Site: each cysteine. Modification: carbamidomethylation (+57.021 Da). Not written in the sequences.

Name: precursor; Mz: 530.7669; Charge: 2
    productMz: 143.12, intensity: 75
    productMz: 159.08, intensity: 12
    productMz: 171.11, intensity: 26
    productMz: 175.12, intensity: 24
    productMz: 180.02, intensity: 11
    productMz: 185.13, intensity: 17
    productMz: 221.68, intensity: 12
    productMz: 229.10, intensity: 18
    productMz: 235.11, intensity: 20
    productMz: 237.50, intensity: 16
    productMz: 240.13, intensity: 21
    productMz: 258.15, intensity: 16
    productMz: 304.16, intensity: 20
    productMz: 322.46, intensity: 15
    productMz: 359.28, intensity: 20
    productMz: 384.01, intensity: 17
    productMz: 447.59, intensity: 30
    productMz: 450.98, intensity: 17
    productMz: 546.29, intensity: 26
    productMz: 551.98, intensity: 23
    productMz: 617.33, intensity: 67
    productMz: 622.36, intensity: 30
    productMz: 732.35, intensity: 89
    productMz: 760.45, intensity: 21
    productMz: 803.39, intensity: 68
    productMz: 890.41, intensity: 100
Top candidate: GLSADAIEER
Match confidence: near certain
Modified residues: none | Theoretical neutral mass: 1059.5197 Da | Explained intensity: 69% | Cleavages seen: 7 of 9
Fragment assignments:
m/z 175.12: y1+
m/z 304.16: y2+
m/z 546.29: y4+
m/z 617.33: y5+
m/z 732.35: y6+
m/z 803.39: y7+
m/z 890.41: y8+
m/z 171.11: b2+
m/z 258.15: b3+
m/z 240.13: b3-H2O+
m/z 143.12: a2+
m/z 159.08: SA internal
m/z 185.13: AI internal

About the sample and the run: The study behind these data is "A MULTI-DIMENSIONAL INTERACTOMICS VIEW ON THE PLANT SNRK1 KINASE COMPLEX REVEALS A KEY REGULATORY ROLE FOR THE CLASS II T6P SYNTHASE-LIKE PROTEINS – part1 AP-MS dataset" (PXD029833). Biological source: Arabidopsis thaliana. The study maps the protein interaction landscape of the plant SnRK1 kinase complex in Arabidopsis. This part holds affinity purification–mass spectrometry runs of GSrhino-tagged SnRK1 subunits and interactors, expressed in cell cultures or seedlings, with some experiments using DSP cross-linking or digitonin. Digestion was done with trypsin.